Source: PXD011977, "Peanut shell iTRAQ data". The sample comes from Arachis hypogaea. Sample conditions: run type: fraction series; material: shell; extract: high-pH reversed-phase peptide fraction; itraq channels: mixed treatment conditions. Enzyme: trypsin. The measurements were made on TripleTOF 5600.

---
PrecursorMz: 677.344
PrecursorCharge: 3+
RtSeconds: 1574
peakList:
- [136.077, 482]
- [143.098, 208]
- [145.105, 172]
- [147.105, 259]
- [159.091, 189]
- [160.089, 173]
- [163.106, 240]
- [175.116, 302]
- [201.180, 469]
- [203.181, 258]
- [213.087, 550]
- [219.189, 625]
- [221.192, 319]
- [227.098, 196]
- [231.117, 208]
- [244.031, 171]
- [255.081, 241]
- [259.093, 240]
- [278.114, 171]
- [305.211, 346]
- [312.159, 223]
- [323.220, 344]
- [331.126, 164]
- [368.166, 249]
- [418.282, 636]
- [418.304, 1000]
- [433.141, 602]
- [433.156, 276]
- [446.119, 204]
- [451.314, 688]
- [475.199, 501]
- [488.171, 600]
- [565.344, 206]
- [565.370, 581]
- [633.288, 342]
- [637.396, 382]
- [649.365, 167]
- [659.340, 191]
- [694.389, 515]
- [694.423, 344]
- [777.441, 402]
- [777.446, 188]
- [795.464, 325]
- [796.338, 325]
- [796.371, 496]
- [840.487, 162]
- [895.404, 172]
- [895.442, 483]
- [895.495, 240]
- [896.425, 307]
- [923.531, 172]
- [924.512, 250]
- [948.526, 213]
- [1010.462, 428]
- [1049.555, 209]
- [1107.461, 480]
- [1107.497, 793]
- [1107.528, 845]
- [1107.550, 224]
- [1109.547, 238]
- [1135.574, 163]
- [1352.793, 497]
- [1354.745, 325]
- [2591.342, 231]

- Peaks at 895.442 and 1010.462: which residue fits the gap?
  Here the gap is 115.020, a match for aspartate (D) with its residue mass of 115.027.

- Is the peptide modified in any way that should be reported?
  Yes. Reportable: an iTRAQ 8-plex tag on the N-terminus.

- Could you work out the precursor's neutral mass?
  The value is 2029.010 Da, the product of (m/z − 1.00728) and 3.

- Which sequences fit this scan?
  [+304.2054]-IFETQPDVYNNTER - very high

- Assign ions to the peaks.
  {"Y immonium": 136.077, "y1+": 175.116, "int(PDV)": 312.159, "b1+": 418.304, "b2+": 565.370, "y5+": 633.288, "b3+": 694.423, "b4-H2O+": 777.446, "b4+": 795.464, "y6+": 796.371, "y7+": 895.442, "b5+": 923.531, "y8+": 1010.462, "y9+": 1107.497, "b7+": 1135.574}